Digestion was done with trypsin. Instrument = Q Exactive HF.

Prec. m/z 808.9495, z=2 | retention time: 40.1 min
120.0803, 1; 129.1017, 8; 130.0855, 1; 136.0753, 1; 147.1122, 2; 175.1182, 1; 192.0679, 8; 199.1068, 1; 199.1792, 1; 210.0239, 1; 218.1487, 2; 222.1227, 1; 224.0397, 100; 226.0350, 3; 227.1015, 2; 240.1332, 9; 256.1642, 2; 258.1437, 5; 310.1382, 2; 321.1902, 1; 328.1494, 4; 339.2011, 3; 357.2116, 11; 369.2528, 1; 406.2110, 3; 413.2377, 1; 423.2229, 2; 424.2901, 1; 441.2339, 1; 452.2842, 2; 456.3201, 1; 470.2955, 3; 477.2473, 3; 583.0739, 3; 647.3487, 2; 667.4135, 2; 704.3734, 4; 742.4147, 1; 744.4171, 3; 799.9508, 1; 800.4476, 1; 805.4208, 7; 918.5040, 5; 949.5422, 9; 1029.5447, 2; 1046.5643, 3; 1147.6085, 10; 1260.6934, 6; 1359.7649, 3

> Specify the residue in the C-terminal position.
It is lysine (K).

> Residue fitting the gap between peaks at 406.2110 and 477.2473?
The residue mass of alanine (A) is 71.0371, which matches the gap of 71.0363.

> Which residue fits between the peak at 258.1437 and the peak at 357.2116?
The two peaks differ by 99.0679; this matches valine (V), residue mass 99.0684.

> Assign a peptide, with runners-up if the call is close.
EKVITQLTGGLAGMAK (0.90)

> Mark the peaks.
b3 at 357.21, y12 at 1147.61, b2-18 at 240.13, y1-18 at 129.10, y9 at 805.42, y13 at 1260.69, b2 at 258.14, y10 at 918.50, y8 at 704.37, b3-18 at 339.20, y5 at 477.25, y11 at 1046.56, b4 at 470.30, y14 at 1359.76, y4 at 406.21, y2 at 218.15, y1 at 147.11, y11-17 at 1029.54, y7 at 647.35, b4-18 at 452.28, precursor-18(2+) M+1 at 800.45, y1-17 at 130.09, precursor-18(2+) at 799.95

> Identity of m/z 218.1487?
Assignment for m/z 218.1487: y2, i.e. the last 2 residues (AK), charge 1+.

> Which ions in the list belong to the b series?
b2, b3 and b4.